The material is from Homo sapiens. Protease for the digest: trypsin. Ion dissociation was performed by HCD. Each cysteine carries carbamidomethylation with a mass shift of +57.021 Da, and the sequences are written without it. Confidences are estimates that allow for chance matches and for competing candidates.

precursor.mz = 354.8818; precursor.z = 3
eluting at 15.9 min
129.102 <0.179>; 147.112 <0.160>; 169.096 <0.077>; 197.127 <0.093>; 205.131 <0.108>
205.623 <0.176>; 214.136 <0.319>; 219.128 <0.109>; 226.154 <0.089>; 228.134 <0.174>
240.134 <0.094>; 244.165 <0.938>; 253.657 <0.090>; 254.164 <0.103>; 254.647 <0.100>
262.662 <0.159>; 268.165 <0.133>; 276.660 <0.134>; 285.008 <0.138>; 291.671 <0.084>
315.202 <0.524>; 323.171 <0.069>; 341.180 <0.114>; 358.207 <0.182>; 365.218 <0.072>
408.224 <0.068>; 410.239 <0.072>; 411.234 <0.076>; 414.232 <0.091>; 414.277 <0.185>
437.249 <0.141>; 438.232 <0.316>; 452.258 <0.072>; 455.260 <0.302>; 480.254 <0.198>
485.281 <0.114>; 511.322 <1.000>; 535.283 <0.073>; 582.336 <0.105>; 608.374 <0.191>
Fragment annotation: y1 at 147.112 | y2 at 244.165 | y3 at 315.202 | y5 at 511.322 | y6 at 608.374 | b3 at 358.207 | b4 at 455.260 | b4^2 at 228.134 | b5^2 at 276.660 | b8^2 at 410.239 | y1-18 at 129.102 | y2-18 at 226.154 | b2-17 at 240.134 | b3-17 at 341.180 | b4-18 at 437.249 | b4-17 at 438.232 | b4-18^2 at 219.128 | b5-17 at 535.283 | internal AP at 169.096 | internal PV at 197.127 | internal PVA at 268.165 | internal PPVA at 365.218
Peptide: QKTPPPVAPK
Probability correct: 0.99
Elemental formula: C49H83N13O13
Calculated monoisotopic mass: 1061.6233 Da
Precursor error: +0.2 ppm
Cleavages seen: 6 of 9
Protein: Synaptopodin-2 (SYNPO2, Q9UMS6)
Location: 753-762
Measured neutral mass: 1061.624 Da